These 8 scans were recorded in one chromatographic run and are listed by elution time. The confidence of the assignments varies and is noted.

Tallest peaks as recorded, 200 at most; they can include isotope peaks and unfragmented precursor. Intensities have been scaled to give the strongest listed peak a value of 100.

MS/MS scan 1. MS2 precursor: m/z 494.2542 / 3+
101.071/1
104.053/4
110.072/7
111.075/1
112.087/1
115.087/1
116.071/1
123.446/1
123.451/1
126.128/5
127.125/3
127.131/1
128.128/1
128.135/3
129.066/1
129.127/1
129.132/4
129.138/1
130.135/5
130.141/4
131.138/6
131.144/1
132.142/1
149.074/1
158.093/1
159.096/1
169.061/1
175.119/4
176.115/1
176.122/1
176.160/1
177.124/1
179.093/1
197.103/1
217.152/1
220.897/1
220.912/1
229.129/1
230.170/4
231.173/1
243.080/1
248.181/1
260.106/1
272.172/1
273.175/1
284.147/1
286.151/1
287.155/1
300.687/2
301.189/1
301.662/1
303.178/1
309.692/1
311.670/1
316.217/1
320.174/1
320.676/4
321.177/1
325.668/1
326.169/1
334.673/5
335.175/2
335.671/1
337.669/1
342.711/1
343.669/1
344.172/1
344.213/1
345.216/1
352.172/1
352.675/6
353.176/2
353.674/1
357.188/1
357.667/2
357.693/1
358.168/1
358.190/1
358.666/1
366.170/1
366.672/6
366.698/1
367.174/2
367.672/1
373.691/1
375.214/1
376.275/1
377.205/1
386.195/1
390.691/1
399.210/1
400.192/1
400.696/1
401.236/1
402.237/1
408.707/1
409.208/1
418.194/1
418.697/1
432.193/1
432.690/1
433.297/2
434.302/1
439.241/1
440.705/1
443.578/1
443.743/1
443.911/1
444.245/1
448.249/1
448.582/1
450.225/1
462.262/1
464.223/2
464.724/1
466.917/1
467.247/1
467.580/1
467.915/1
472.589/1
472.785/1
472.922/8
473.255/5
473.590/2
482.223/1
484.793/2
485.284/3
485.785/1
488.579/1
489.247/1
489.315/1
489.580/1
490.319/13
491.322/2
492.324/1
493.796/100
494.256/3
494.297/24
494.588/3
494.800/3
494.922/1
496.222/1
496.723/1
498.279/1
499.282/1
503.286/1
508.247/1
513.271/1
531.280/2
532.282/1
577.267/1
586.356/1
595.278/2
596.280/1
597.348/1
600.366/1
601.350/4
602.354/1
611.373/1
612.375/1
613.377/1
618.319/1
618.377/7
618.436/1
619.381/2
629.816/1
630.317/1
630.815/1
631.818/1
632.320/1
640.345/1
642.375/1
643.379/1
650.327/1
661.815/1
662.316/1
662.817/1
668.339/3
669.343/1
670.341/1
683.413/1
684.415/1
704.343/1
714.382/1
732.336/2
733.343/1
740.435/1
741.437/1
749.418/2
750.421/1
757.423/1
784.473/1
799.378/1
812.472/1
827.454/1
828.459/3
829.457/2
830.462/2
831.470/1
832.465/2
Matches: {"(+229.16)-M(+15.99)MSHMQGGK(+229.16)": 0.70, "(+229.16)-MM(+15.99)SHMQGGK(+229.16)": 0.30}
Same sequence; the site is what is uncertain.
Marked peaks for the first candidate: 101.071 = imm(Q), 104.053 = imm(M), 110.072 = imm(H), 111.075 = imm(H) isotope, 126.128 = reporter, 127.125 = reporter, 127.131 = reporter, 128.128 = reporter, 128.135 = reporter, 129.127 = reporter, 129.132 = reporter, 129.138 = reporter, 130.135 = reporter, 130.141 = reporter, 131.138 = reporter, 131.144 = reporter, 132.142 = reporter isotope, 217.152 = y_2++, 230.170 = whole tag, 231.173 = whole tag isotope, 309.692 = y_4++, 357.667 = b_4-H2O++, 358.168 = b_4-H2O++ isotope, 358.666 = b_4-H2O++ 2nd isotope, 366.672 = b_4++, 366.698 = y_5-NH3++, 367.174 = b_4++ isotope, 367.672 = b_4++ 2nd isotope, 375.214 = y_5++, 376.275 = y_1, 377.205 = b_1, 432.193 = b_5++, 432.690 = b_5++ isotope, 433.297 = y_2, 434.302 = y_2 isotope, 443.743 = y_6++, 444.245 = b_2-CH4SO, 472.922 = parent-CH4SO+++, 473.255 = parent-CH4SO+++ isotope, 473.590 = parent-CH4SO+++ 2nd isotope, 488.579 = parent-NH3+++, 490.319 = y_3, 491.322 = y_3 isotope, 492.324 = y_3 2nd isotope, 494.256 = parent+++, 494.588 = parent+++ isotope, 494.922 = parent+++ 2nd isotope, 496.222 = b_6++, 496.723 = b_6++ isotope, 508.247 = b_2, 531.280 = b_3-CH4SO, 532.282 = b_3-CH4SO isotope, 577.267 = b_3-H2O, 595.278 = b_3, 596.280 = b_3 isotope, 600.366 = y_4-H2O, 601.350 = y_4-NH3, 602.354 = y_4-NH3 isotope, 618.377 = y_4, 619.381 = y_4 isotope, 668.339 = b_4-CH4SO, 669.343 = b_4-CH4SO isotope, 670.341 = b_4-CH4SO 2nd isotope, 704.343 = a_4, 732.336 = b_4, 733.343 = b_4 isotope, 749.418 = y_5, 750.421 = y_5 isotope, 799.378 = b_5-CH4SO

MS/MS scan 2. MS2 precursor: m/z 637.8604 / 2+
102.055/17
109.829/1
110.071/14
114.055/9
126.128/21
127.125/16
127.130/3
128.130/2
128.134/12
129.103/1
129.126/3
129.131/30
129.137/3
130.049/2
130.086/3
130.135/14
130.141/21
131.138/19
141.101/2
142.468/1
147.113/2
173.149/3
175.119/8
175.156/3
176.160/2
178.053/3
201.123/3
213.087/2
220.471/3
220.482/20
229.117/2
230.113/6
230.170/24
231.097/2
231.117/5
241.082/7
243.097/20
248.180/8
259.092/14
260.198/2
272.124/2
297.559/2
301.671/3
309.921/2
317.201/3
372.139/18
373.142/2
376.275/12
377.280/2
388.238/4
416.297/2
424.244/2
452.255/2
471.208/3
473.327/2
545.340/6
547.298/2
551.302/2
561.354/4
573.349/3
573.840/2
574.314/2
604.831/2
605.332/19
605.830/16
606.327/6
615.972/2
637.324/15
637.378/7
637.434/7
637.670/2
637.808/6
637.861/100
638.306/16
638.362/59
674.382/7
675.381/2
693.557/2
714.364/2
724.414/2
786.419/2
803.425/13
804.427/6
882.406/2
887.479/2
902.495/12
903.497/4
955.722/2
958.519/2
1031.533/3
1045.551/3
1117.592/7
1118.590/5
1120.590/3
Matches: {"(+229.16)-SAYYGQK(+229.16)": 0.75}
Marked peaks: 126.128 = reporter, 127.125 = reporter, 127.130 = reporter, 128.130 = reporter, 128.134 = reporter, 129.126 = reporter, 129.131 = reporter, 129.137 = reporter, 130.135 = reporter, 130.141 = reporter, 131.138 = reporter, 230.170 = whole tag, 317.201 = b_1, 376.275 = y_1, 377.280 = y_1 isotope, 388.238 = b_2, 551.302 = b_3, 561.354 = y_3, 637.861 = parent++, 638.362 = parent++ isotope, 714.364 = b_4, 724.414 = y_4, 887.479 = y_5, 958.519 = y_6

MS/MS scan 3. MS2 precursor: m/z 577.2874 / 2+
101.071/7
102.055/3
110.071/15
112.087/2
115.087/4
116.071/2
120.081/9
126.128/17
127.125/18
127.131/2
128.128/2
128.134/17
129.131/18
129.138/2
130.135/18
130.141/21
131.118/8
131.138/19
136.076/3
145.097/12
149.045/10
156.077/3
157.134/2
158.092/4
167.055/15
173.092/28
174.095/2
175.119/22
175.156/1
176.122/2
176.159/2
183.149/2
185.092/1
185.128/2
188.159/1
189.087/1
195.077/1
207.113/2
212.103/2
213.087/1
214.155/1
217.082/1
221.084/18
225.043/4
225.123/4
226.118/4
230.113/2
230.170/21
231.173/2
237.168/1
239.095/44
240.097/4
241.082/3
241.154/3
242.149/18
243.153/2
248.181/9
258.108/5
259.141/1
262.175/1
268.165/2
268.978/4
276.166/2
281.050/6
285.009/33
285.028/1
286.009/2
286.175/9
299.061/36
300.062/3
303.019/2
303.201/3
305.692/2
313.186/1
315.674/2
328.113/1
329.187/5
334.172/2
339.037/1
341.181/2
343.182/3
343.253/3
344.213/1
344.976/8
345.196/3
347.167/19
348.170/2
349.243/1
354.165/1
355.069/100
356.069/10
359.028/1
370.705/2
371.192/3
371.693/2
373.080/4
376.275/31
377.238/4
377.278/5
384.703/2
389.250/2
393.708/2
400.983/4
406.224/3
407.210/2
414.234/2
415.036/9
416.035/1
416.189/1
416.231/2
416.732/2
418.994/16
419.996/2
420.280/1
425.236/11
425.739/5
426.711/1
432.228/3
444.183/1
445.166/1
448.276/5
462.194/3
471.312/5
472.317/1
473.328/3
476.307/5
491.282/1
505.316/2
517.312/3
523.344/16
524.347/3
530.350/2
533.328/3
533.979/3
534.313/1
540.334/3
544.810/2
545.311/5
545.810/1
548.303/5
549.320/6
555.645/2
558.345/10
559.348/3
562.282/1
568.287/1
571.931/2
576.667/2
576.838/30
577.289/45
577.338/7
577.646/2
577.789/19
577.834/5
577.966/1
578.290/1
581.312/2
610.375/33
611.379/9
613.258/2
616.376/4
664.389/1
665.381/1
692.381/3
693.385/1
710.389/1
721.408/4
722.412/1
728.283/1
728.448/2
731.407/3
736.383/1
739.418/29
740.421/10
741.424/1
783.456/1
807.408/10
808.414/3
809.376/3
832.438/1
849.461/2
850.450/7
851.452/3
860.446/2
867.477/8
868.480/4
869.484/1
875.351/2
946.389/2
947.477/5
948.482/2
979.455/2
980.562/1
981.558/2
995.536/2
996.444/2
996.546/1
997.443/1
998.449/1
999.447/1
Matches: {"(+229.16)-DSLFN(+0.98)GDR": 0.60}
Marked peaks: 112.087 = imm(R-NH3), 120.081 = imm(F), 126.128 = reporter, 127.125 = reporter, 127.131 = reporter, 128.128 = reporter, 128.134 = reporter, 129.131 = reporter, 129.138 = reporter, 130.135 = reporter, 130.141 = reporter, 131.138 = reporter, 158.092 = y_1-NH3, 175.119 = y_1, 176.122 = y_1 isotope, 230.170 = whole tag, 231.173 = whole tag isotope, 345.196 = b_1, 347.167 = y_3, 348.170 = y_3 isotope, 432.228 = b_2, 444.183 = y_4-H2O, 445.166 = y_4-NH3, 462.194 = y_4, 517.312 = a_3, 545.311 = b_3, 568.287 = parent-H2O++, 577.289 = parent++, 577.789 = parent++ isotope, 578.290 = parent++ 2nd isotope, 664.389 = a_4, 692.381 = b_4, 693.385 = b_4 isotope, 807.408 = b_5, 808.414 = b_5 isotope, 809.376 = y_7, 979.455 = b_7

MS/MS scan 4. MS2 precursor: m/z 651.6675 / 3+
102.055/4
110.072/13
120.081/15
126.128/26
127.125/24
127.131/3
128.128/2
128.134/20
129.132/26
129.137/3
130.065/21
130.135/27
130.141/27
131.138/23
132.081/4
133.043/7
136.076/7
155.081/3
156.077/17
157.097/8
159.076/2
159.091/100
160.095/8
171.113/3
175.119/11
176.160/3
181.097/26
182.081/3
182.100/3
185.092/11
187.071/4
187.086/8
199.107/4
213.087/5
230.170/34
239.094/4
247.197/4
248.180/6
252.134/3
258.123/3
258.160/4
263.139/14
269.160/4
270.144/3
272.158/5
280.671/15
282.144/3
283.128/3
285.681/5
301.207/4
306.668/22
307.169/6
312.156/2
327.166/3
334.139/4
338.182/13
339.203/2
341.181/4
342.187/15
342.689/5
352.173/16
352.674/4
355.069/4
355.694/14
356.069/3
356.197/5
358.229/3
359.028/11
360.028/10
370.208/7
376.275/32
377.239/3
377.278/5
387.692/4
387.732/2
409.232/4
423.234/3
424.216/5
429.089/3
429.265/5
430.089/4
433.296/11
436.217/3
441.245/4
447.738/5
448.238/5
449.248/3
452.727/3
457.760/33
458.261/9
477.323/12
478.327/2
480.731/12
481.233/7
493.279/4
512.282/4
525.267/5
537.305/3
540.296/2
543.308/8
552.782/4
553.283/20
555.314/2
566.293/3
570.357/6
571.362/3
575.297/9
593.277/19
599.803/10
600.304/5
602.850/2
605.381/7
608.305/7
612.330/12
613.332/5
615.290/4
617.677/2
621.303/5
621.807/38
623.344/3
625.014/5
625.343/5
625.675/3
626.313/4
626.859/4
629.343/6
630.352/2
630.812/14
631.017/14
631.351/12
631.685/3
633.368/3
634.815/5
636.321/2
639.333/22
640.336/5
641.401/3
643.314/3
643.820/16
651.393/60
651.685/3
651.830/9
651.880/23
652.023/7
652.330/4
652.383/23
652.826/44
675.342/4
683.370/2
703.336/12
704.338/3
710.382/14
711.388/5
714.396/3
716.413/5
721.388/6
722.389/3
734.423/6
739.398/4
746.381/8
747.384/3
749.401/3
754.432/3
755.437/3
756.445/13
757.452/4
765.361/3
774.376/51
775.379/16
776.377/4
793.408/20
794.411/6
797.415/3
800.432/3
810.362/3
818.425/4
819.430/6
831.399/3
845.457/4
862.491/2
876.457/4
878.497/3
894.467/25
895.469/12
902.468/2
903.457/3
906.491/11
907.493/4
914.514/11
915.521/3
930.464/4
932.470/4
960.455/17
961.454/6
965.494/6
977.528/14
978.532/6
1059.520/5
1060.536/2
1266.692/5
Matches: {"(+229.16)-AGANC(+57.02)AWVPSPTAATLH": 0.99}
Calculated monoisotopic mass: 1951.9777 Da | Cleavages seen: 15 of 16
Marked peaks: 110.072 = imm(H), 126.128 = reporter, 127.125 = reporter, 127.131 = reporter, 128.128 = reporter, 128.134 = reporter, 129.132 = reporter, 129.137 = reporter, 130.135 = reporter, 130.141 = reporter, 131.138 = reporter, 133.043 = imm(C(cam)), 156.077 = y_1, 159.091 = imm(W), 160.095 = imm(W) isotope, 230.170 = whole tag, 252.134 = int(PTA-H2O), 269.160 = y_2, 270.144 = int(PTA), 282.144 = int(PSP), 301.207 = b_1, 341.181 = int(PTAA), 355.694 = y_7++, 356.197 = y_7++ isotope, 358.229 = b_2, 370.208 = y_3, 423.234 = y_4-H2O, 429.265 = b_3, 441.245 = y_4, 447.738 = y_9++, 448.238 = y_9++ isotope, 512.282 = y_5, 525.267 = int(PSPTAA), 543.308 = b_4, 555.314 = int(PTAATL), 675.342 = a_5, 703.336 = b_5, 704.338 = b_5 isotope, 710.382 = y_7, 711.388 = y_7 isotope, 746.381 = a_6, 747.384 = a_6 isotope, 774.376 = b_6, 775.379 = b_6 isotope, 776.377 = b_6 2nd isotope, 797.415 = y_8, 876.457 = y_9-H2O, 894.467 = y_9, 895.469 = y_9 isotope, 960.455 = b_7, 961.454 = b_7 isotope, 1059.520 = b_8

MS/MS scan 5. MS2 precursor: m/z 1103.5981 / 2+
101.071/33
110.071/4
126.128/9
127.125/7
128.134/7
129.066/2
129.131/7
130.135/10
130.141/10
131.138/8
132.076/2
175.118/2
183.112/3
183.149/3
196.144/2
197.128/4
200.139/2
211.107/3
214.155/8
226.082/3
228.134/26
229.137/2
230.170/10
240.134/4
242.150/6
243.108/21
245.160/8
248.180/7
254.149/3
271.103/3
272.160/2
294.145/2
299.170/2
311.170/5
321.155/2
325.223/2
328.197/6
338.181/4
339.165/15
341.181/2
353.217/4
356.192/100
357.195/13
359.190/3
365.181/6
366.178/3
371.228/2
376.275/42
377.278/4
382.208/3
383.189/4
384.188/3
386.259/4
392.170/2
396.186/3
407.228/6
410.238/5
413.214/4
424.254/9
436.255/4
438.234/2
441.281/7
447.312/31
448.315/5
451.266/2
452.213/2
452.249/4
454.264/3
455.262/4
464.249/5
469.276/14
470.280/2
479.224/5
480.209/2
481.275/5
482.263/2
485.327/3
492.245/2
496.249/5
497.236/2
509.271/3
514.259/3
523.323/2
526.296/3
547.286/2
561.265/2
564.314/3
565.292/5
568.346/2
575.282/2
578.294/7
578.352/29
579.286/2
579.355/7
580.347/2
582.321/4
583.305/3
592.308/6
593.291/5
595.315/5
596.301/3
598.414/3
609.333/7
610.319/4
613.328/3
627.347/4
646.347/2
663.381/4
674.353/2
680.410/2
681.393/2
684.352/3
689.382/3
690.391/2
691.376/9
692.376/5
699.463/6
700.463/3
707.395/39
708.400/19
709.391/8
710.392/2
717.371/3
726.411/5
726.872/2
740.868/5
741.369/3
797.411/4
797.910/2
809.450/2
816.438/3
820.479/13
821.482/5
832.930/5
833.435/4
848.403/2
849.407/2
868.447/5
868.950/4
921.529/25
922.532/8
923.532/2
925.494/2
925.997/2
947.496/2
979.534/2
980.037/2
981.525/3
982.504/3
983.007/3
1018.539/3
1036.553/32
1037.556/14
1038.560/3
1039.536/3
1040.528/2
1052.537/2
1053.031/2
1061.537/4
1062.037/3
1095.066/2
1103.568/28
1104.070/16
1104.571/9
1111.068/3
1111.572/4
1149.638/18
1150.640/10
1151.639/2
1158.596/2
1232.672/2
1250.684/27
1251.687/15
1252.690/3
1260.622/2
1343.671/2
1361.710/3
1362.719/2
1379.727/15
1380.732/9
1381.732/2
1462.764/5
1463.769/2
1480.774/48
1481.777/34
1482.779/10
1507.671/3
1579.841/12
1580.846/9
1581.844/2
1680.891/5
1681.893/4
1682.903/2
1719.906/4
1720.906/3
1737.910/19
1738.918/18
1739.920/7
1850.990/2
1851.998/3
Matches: {"LNQIGTVTETLDTIEMAK(+229.16)": 0.99}
Calculated monoisotopic mass: 2205.1765 Da | Cleavages seen: 16 of 17
Marked peaks: 101.071 = imm(Q), 126.128 = reporter, 127.125 = reporter, 128.134 = reporter, 129.131 = reporter, 130.135 = reporter, 130.141 = reporter, 131.138 = reporter, 200.139 = a_2, 211.107 = b_2-NH3, 214.155 = int(QI-CO), 228.134 = b_2, 229.137 = b_2 isotope, 230.170 = whole tag, 242.150 = int(QI), 243.108 = int(NQ), 254.149 = int(IGT-H2O), 272.160 = int(IGT), 299.170 = int(QIG), 328.197 = a_3, 338.181 = b_3-H2O, 339.165 = b_3-NH3, 356.192 = b_3, 357.195 = b_3 isotope, 359.190 = int(GTVT), 371.228 = int(IGTV), 376.275 = y_1, 377.278 = y_1 isotope, 413.214 = int(NQIG), 441.281 = a_4, 447.312 = y_2, 448.315 = y_2 isotope, 451.266 = b_4-H2O, 452.249 = b_4-NH3, 469.276 = b_4, 470.280 = b_4 isotope, 509.271 = b_5-NH3, 526.296 = b_5, 578.352 = y_3, 579.355 = y_3 isotope, 609.333 = b_6-H2O, 610.319 = b_6-NH3, 627.347 = b_6, 689.382 = y_4-H2O, 690.391 = y_4-H2O isotope, 707.395 = y_4, 708.400 = y_4 isotope, 709.391 = b_7-NH3, 710.392 = b_7-NH3 isotope, 726.411 = b_7, 809.450 = b_8-H2O, 820.479 = y_5, 821.482 = y_5 isotope, 921.529 = y_6, 922.532 = y_6 isotope, 923.532 = y_6 2nd isotope, 981.525 = y_16-NH3++, 1018.539 = y_7-H2O, 1036.553 = y_7, 1037.556 = y_7 isotope, 1038.560 = y_7 2nd isotope, 1039.536 = b_10-H2O, 1149.638 = y_8, 1150.640 = y_8 isotope, 1151.639 = y_8 2nd isotope, 1232.672 = y_9-H2O, 1250.684 = y_9, 1251.687 = y_9 isotope, 1252.690 = y_9 2nd isotope, 1361.710 = y_10-H2O, 1362.719 = y_10-H2O isotope, 1379.727 = y_10, 1380.732 = y_10 isotope, 1381.732 = y_10 2nd isotope, 1462.764 = y_11-H2O, 1463.769 = y_11-H2O isotope, 1480.774 = y_11, 1481.777 = y_11 isotope, 1482.779 = y_11 2nd isotope, 1579.841 = y_12, 1580.846 = y_12 isotope, 1581.844 = y_12 2nd isotope, 1680.891 = y_13, 1681.893 = y_13 isotope, 1682.903 = y_13 2nd isotope, 1719.906 = y_14-H2O, 1720.906 = y_14-H2O isotope, 1737.910 = y_14, 1738.918 = y_14 isotope, 1739.920 = y_14 2nd isotope, 1850.990 = y_15, 1851.998 = y_15 isotope

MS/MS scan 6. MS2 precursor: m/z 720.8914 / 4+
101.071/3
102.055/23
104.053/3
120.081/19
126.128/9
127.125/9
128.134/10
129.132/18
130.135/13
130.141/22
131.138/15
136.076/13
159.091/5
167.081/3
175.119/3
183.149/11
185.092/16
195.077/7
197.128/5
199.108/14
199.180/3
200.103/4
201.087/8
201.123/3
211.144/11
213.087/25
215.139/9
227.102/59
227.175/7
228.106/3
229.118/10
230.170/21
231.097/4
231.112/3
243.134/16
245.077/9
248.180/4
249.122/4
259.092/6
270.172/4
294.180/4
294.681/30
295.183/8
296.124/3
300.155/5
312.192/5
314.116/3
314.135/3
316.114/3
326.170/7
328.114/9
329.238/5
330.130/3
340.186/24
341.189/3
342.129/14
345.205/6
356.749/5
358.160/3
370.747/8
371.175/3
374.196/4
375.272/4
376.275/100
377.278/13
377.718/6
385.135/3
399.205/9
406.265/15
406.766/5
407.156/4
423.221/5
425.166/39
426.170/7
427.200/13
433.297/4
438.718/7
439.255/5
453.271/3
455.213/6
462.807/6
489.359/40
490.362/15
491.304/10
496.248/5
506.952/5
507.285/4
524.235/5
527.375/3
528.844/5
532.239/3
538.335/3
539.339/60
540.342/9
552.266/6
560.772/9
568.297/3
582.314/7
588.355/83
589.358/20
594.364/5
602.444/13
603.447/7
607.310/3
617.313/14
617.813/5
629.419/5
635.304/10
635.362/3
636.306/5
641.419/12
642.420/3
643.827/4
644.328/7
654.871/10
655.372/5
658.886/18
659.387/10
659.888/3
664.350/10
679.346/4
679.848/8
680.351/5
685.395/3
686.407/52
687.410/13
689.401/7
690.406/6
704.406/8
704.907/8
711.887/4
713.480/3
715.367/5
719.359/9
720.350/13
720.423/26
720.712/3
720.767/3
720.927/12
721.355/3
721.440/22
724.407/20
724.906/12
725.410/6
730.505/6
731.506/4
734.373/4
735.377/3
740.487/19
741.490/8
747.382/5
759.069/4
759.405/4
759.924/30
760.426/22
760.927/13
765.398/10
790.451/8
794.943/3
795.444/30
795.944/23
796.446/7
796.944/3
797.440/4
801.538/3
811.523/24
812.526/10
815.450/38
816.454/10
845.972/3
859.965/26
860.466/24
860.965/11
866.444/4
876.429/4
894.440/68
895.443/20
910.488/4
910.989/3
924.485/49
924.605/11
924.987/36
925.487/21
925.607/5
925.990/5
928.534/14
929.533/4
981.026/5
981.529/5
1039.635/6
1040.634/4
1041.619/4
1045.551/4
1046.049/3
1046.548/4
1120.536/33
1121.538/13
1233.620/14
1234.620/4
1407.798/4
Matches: {"(+229.16)-VK(+229.16)EQLMEMAAEELETTPDK(+229.16) with an M+1 precursor": 0.99}
Calculated monoisotopic mass: 2878.5276 Da | Cleavages seen: 15 of 18
Marked peaks: 101.071 = imm(Q), 102.055 = imm(E), 104.053 = imm(M), 126.128 = reporter, 127.125 = reporter, 128.134 = reporter, 129.132 = reporter, 130.135 = reporter, 130.141 = reporter, 131.138 = reporter, 230.170 = whole tag, 294.681 = y_3++, 295.183 = y_3++ isotope, 296.124 = int(TPD-H2O), 300.155 = int(TTP), 314.135 = int(TPD), 329.238 = b_1, 330.130 = int(AEE), 345.205 = y_4++, 376.275 = y_1, 377.278 = y_1 isotope, 491.304 = y_2, 528.844 = b_5++, 588.355 = y_3, 589.358 = y_3 isotope, 594.364 = b_6++, 658.886 = b_7++, 659.387 = b_7++ isotope, 659.888 = b_7++ 2nd isotope, 689.401 = y_4, 690.406 = y_4 isotope, 724.407 = b_8++, 724.906 = b_8++ isotope, 725.410 = b_8++ 2nd isotope, 759.924 = b_9++, 760.426 = b_9++ isotope, 760.927 = b_9++ 2nd isotope, 790.451 = y_5, 795.444 = b_10++, 795.944 = b_10++ isotope, 796.446 = b_10++ 2nd isotope, 796.944 = b_10++ 3rd isotope, 859.965 = b_11++, 860.466 = b_11++ isotope, 860.965 = b_11++ 2nd isotope, 924.485 = b_12++, 924.987 = b_12++ isotope, 925.487 = b_12++ 2nd isotope, 925.990 = b_12++ 3rd isotope, 981.026 = b_13++, 981.529 = b_13++ isotope, 1045.551 = b_14++, 1046.049 = b_14++ isotope, 1046.548 = b_14++ 2nd isotope

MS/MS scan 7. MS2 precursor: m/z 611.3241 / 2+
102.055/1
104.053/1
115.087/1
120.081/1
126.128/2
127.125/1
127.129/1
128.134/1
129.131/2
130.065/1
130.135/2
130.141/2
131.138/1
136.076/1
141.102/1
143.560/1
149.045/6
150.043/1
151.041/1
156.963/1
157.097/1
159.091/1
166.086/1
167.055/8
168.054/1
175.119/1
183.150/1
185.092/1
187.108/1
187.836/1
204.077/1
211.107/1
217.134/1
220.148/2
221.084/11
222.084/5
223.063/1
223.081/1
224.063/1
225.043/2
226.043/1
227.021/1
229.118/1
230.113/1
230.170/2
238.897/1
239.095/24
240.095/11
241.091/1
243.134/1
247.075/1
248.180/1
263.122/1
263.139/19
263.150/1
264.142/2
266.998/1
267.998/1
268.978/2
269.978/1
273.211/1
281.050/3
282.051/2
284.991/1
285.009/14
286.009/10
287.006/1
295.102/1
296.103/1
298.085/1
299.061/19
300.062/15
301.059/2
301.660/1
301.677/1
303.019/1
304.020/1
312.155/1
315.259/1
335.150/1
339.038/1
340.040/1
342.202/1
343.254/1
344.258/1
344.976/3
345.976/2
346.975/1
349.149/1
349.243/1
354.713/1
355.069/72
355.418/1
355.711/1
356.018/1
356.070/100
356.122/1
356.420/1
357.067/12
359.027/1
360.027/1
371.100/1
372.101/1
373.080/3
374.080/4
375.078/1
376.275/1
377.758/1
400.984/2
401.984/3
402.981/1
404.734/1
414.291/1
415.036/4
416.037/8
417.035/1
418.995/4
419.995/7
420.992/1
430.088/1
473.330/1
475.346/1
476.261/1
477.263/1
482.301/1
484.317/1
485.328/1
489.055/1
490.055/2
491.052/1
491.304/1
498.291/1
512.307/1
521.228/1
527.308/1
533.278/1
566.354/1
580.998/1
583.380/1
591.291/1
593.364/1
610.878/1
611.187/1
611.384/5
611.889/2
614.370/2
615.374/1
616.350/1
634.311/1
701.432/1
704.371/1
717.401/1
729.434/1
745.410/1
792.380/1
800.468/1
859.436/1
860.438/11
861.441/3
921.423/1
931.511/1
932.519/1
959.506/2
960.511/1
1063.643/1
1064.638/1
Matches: {"(+229.16)-LAAEMDVPF": 0.55}
Marked peaks: 102.055 = imm(E), 104.053 = imm(M), 120.081 = imm(F), 126.128 = reporter, 127.125 = reporter, 127.129 = reporter, 128.134 = reporter, 129.131 = reporter, 130.135 = reporter, 130.141 = reporter, 131.138 = reporter, 166.086 = y_1, 230.170 = whole tag, 263.139 = y_2, 264.142 = y_2 isotope, 315.259 = a_1, 343.254 = b_1, 344.258 = b_1 isotope, 414.291 = b_2, 485.328 = b_3, 614.370 = b_4, 615.374 = b_4 isotope, 745.410 = b_5, 860.438 = b_6, 861.441 = b_6 isotope, 931.511 = a_7, 932.519 = a_7 isotope, 959.506 = b_7, 960.511 = b_7 isotope

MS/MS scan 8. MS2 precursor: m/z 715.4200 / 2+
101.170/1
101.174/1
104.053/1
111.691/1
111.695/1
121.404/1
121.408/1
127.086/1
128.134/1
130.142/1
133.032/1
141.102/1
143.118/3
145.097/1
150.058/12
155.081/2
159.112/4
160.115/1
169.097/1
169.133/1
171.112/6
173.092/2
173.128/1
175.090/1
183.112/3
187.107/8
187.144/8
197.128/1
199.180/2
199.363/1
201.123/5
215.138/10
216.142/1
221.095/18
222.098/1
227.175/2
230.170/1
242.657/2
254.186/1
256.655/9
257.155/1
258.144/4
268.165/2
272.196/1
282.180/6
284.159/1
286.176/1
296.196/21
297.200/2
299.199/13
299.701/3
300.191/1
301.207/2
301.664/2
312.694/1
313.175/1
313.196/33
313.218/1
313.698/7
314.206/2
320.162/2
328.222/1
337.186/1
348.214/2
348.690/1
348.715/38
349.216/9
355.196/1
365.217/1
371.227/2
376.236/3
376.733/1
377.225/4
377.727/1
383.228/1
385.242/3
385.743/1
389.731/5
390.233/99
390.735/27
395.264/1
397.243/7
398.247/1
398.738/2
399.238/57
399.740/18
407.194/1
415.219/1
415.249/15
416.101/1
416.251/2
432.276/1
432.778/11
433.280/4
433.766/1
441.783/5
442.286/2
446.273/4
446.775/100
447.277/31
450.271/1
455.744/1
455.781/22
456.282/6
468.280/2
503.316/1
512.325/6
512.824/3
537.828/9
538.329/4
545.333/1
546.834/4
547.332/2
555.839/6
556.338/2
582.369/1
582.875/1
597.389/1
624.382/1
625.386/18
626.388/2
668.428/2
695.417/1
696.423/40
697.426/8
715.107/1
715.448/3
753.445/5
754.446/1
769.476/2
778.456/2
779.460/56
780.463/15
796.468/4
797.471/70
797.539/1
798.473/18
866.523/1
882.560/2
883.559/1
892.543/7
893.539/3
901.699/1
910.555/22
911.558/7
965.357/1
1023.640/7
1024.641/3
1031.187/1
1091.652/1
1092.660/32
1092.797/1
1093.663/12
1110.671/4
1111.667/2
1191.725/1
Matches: {"(+229.16)-ANPLATILSVAM": 0.99}
Calculated monoisotopic mass: 1428.8213 Da | Cleavages seen: 10 of 11
Marked peaks: 104.053 = imm(M), 128.134 = reporter, 130.142 = reporter, 150.058 = y_1, 221.095 = y_2, 222.098 = y_2 isotope, 230.170 = whole tag, 258.144 = int(SVA), 268.165 = int(LAT-H2O), 282.180 = int(PLA), 286.176 = int(LAT), 296.196 = int(ILS-H2O), 297.200 = int(ILS-H2O) isotope, 300.191 = int(LSV), 301.207 = b_1, 314.206 = int(ILS), 320.162 = y_3, 328.222 = int(TIL), 371.227 = int(LSVA), 383.228 = int(PLAT), 397.243 = b_2-H2O, 398.247 = b_2-H2O isotope, 407.194 = y_4, 415.249 = b_2, 416.251 = b_2 isotope, 597.389 = a_4, 625.386 = b_4, 626.388 = b_4 isotope, 668.428 = a_5, 696.423 = b_5, 697.426 = b_5 isotope, 769.476 = a_6, 779.460 = b_6-H2O, 780.463 = b_6-H2O isotope, 797.471 = b_6, 798.473 = b_6 isotope, 882.560 = a_7, 883.559 = a_7 isotope, 892.543 = b_7-H2O, 893.539 = b_7-H2O isotope, 910.555 = b_7, 911.558 = b_7 isotope, 1023.640 = b_8, 1024.641 = b_8 isotope, 1092.660 = b_9-H2O, 1093.663 = b_9-H2O isotope, 1110.671 = b_9, 1111.667 = b_9 isotope, 1191.725 = b_10-H2O

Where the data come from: Organism: Oceanidesulfovibrio marinus. Experimental condition: run type: fraction series; strain: CS1; material: cells. Protease: trypsin. Recorded with HCD fragmentation (instrument: Q Exactive Plus).